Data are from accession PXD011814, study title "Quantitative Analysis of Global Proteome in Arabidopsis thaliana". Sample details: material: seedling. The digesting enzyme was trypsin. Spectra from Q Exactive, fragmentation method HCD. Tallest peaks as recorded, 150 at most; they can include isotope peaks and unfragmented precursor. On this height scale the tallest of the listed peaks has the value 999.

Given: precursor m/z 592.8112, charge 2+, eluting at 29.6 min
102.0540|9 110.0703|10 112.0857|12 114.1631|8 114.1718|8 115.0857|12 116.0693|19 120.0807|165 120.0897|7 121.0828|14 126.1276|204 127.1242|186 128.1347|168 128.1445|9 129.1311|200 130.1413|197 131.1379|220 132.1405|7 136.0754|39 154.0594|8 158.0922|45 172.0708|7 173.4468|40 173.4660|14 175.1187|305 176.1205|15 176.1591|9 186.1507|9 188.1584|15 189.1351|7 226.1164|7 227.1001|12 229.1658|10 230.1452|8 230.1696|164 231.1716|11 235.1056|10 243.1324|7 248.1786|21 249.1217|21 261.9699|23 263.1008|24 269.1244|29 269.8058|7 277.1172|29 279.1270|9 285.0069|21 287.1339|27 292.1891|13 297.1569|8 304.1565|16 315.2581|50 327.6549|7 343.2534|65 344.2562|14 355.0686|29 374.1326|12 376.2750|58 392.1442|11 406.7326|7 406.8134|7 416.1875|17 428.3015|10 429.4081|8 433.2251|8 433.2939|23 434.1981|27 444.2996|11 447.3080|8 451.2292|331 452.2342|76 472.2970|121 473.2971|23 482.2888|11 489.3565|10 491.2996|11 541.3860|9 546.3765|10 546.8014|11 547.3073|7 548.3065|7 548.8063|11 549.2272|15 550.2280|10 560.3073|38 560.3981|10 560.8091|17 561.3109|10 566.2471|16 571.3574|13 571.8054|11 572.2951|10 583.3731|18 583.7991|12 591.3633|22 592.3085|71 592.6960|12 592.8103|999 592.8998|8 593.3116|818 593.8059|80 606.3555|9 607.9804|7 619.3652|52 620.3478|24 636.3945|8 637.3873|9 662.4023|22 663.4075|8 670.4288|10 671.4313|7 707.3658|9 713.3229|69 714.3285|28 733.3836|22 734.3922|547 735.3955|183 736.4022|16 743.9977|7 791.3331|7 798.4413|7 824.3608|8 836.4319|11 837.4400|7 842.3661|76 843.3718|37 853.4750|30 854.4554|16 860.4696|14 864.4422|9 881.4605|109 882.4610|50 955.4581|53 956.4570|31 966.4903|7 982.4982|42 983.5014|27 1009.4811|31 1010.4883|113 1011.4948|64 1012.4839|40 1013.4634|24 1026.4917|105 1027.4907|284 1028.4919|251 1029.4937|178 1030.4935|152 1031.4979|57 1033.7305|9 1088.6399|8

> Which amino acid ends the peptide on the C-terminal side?
R, arginine.

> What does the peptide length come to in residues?
Its length is 7 residues.

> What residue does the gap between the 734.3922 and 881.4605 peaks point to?
A difference of 147.0683 is observed; it matches phenylalanine (F), residue mass 147.0684.

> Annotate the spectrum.
102.05 (imm. E), 112.09 (imm. R-NH3), 120.08 (imm. F), 121.08 (imm. F iso1), 126.13 (reporter ion), 127.12 (reporter ion), 128.13 (reporter ion), 129.13 (reporter ion), 130.14 (reporter ion), 131.14 (reporter ion), 132.14 (reporter ion iso1), 158.09 (y1-NH3), 175.12 (y1), 176.12 (y1 iso1), 230.17 (tag ion), 231.17 (tag ion iso1), 235.11 (int FD-CO), 249.12 (int EF-CO), 263.10 (int FD), 277.12 (int EF), 287.13 (y2-NH3), 304.16 (y2), 315.26 (a1), 343.25 (b1), 344.26 (b1 iso1), 374.13 (int EFD-H2O), 392.14 (int EFD), 434.20 (y3-NH3), 444.30 (a2), 451.23 (y3), 452.23 (y3 iso1), 472.30 (b2), 473.30 (b2 iso1), 549.23 (y4-NH3), 550.23 (y4-NH3 iso1), 583.80 (parent-H2O^2), 592.81 (parent^2), 593.31 (parent^2 iso1), 619.37 (b3), 713.32 (y5), 714.33 (y5 iso1), 734.39 (b4), 735.40 (b4 iso1), 736.40 (b4 iso2), 824.36 (y6-H2O), 842.37 (y6), 843.37 (y6 iso1), 881.46 (b5), 882.46 (b5 iso1)

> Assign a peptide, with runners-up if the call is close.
{"(tmt)-LEFDFER": "secure"}

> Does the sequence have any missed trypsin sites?
None were missed.